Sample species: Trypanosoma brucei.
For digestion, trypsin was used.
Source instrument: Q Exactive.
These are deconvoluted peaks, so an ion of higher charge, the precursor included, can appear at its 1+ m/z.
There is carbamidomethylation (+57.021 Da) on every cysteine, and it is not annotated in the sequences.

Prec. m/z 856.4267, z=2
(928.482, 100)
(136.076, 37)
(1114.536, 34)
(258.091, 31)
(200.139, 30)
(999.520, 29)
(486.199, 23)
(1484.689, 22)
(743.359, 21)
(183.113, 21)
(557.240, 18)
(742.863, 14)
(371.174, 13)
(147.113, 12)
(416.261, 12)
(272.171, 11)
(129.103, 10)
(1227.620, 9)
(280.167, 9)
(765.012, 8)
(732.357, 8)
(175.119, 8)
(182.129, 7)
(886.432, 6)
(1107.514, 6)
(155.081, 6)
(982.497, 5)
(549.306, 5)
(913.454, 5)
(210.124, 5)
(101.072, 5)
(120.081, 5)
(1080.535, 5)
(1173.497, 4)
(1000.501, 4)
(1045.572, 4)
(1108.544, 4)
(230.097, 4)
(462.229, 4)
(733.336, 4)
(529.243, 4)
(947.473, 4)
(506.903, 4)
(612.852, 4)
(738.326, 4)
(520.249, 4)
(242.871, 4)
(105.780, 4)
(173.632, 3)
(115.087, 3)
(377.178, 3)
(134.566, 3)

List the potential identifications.
- QVPCLDAPVSGGDIGAR, 99%

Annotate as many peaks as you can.
175.12 y(1) +R | 416.26 y(4) +IGA | 732.36 y(8) | 928.48 y(10) +PV | 999.52 y(11) +A | 1114.54 y(12) +D | 1227.62 y(13) +L | 1484.69 y(15) +PC | 742.86 y(15)++ | 982.50 y(11)-NH3 | 210.12 b(2)-H2O | 1107.51 b(11)-NH3 | 101.07 a(1) | 200.14 a(2) | 230.10 int(PC-CO) | 258.09 int(PC) | 371.17 int(PCL) | 486.20 int(PCLD) | 557.24 int(PCLDA) | 743.36 y(15)++ isotope

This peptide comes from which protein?
2-hydroxy-3-oxopropionate reductase, putative (Tb06.28P18.310, Q585Q3), residues 115 to 131.

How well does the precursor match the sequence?
The calculated m/z equals 856.4252; accordingly, the error equals +1.7 ppm.

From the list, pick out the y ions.
y1, y4, y8, y10, y11, y12, y13 and y15.

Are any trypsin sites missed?
There are none.